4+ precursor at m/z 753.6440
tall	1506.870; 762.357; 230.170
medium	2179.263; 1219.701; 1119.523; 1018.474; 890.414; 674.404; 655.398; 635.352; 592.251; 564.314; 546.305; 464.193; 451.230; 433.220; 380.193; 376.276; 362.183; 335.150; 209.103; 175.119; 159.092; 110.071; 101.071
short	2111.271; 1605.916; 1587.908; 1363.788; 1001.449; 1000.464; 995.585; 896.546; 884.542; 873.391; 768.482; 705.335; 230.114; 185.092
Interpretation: EIHALASASK[TMT6plex]PLASWTTQQGIQEC[Carbamidomethyl]R (prob. 0.99)
Monoisotopic mass: 3010.5497 Da | Precursor mass error: -0.9 ppm | Share of listed intensity explained: 74% | Cleavages seen: 14 of 24 | From protein: Peroxisomal acyl-coenzyme A oxidase 3 (ACOX3, O15254) | Protein positions: 399-423 | Order not shown by the fragments: E1-H3, S7-S14, W15-T16
Matched peaks: 175.119 -> y1; 335.150 -> y2; 464.193 -> y3; 592.251 -> y4; 705.335 -> y5; 762.357 -> y6; 890.414 -> y7; 1018.474 -> y8; 1119.523 -> y9; 380.193 -> b3; 451.230 -> b4; 564.314 -> b5; 635.352 -> b6; 1605.916 -> b14; 873.391 -> y7-17; 1000.464 -> y8-18; 1001.449 -> y8-17; 362.183 -> b3-18; 433.220 -> b4-18; 546.305 -> b5-18; 1219.701 -> b10-18; 1587.908 -> b14-18; 209.103 -> internal HA; 230.114 -> internal TQ; 101.071 -> Q immonium; 110.071 -> H immonium; 159.092 -> W immonium; 230.170 -> tag ion

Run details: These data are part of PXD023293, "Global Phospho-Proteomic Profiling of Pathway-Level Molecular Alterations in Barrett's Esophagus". Taxon: Homo sapiens. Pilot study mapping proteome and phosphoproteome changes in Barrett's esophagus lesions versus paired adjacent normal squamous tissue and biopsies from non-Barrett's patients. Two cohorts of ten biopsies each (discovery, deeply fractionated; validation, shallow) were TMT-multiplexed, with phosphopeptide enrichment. Sample details: material: esophageal biopsy; multiplexed: Barrett's esophagus, paired adjacent normal and non-Barrett's control biopsies. Proteins were subjected to digestion with trypsin. Mass spectrometer used: Q Exactive HF-X. Peaks come from MaxQuant's processed lists, in which most multiply charged fragments are given as 1+.